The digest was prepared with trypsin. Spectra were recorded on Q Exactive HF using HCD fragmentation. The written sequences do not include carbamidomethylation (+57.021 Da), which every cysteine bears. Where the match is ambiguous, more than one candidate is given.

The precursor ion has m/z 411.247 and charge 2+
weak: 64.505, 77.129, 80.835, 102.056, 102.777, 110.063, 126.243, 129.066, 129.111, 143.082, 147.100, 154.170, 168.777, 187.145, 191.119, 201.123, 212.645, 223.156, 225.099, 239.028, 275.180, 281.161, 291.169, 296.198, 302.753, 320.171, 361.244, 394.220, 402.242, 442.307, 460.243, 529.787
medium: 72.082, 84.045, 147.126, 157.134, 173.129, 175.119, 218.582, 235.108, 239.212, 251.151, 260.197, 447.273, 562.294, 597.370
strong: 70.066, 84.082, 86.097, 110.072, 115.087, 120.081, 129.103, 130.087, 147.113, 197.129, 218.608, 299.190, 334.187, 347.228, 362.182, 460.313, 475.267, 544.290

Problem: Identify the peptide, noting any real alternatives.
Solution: {"(pyro)-QIHLSLK": "secure, 98%"}

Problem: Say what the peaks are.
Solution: 147.113 = y1, 260.197 = y2, 347.228 = y3, 460.313 = y4, 597.370 = y5, 299.190 = y5++, 362.182 = b3, 475.267 = b4, 562.294 = b5, 129.103 = y1-H2O, 130.087 = y1-NH3, 442.307 = y4-H2O, 544.290 = b5-H2O, 84.045 = a1, 197.129 = a2, 334.187 = a3, 447.273 = a4, 402.242 = precursor-H2O++, 173.129 = int. LS-CO, 201.123 = int. LS, 223.156 = int. IH-CO, 251.151 = int. IH, 84.082 = K-NH3 immonium, 86.097 = L/I immonium, 110.072 = H immonium

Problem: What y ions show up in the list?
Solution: y1, y2, y3, y4 and y5.

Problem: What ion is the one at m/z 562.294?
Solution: At m/z 562.294: b5, corresponding to the first 5 residues (QIHLS), charge 1+.

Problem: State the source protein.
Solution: Protein Obscurin (Obsc, A8DYP0), residues 346 to 352.